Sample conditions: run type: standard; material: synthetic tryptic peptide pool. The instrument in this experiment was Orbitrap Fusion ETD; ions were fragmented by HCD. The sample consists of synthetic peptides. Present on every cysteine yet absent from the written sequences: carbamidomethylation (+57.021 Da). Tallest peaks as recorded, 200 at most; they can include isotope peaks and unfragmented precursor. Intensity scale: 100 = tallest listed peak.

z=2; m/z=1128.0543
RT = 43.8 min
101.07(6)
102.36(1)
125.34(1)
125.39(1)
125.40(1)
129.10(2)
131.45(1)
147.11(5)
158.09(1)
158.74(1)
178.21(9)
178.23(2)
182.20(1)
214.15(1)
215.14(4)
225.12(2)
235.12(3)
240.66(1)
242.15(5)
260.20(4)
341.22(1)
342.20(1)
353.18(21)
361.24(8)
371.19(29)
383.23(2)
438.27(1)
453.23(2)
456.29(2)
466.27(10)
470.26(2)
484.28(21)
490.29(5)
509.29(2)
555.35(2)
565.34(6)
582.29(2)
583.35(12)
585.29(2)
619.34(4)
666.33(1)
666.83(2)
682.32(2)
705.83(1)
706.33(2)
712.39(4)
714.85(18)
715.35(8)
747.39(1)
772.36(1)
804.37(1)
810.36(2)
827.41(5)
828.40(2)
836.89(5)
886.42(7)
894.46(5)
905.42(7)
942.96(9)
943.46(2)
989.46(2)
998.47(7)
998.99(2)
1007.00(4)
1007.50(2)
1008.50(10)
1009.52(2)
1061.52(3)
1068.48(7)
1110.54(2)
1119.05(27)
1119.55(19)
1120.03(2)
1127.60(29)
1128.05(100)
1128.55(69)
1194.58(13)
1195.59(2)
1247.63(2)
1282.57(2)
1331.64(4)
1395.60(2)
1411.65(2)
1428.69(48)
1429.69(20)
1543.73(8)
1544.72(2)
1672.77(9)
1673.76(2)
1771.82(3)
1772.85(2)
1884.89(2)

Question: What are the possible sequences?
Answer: ELQLVEDPHWNFQEETLK
Assignment confidence: almost certain
Close rivals: none found

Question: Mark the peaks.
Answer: 101.07 Imm-Q | 129.10 y1-18 | 147.11 y1 | 214.15 int. LQ-28 | 215.14 a2 | 225.12 b2-18 | 235.12 int. PH | 242.15 int. LQ | 260.20 y2 | 341.22 int. QLV | 342.20 int. LVE | 353.18 b3-18 | 361.24 y3 | 371.19 b3 | 456.29 a4 | 466.27 b4-18 | 470.26 int. QLVE | 484.28 b4 | 490.29 y4 | 555.35 a5 | 565.34 b5-18 | 583.35 b5 | 619.34 y5 | 666.33 y10(2+) | 666.83 y10(2+) isotope | 682.32 int. PHWNF | 705.83 y11-18(2+) | 706.33 y11-17(2+) | 712.39 b6 | 714.85 y11(2+) | 715.35 y11(2+) isotope | 747.39 y6 | 772.36 y12(2+) | 810.36 int. PHWNFQ | 827.41 b7 | 836.89 y13(2+) | 886.42 y14(2+) | 894.46 y7 | 942.96 y15(2+) | 943.46 y15(2+) isotope | 989.46 b16-18(2+) | 998.47 b16(2+) | 1007.00 y16(2+) | 1007.50 y16(2+) isotope | 1008.50 y8 | 1009.52 y8 isotope | 1061.52 b9 | 1119.05 precursor-18(2+) | 1119.55 precursor-18(2+) isotope | 1128.05 precursor(2+) | 1128.55 precursor(2+) isotope | 1194.58 y9 | 1195.59 y9 isotope | 1247.63 b10 | 1331.64 y10 | 1411.65 y11-17 | 1428.69 y11 | 1429.69 y11 isotope | 1543.73 y12 | 1544.72 y12 isotope | 1672.77 y13 | 1673.76 y13 isotope | 1771.82 y14 | 1772.85 y14 isotope | 1884.89 y15

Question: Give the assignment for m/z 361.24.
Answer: The signal at m/z 361.24 corresponds to y3, namely the last 3 residues (TLK), charge 1+.

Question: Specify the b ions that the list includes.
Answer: b3, b4, b5, b6, b7, b9, b10 and b16.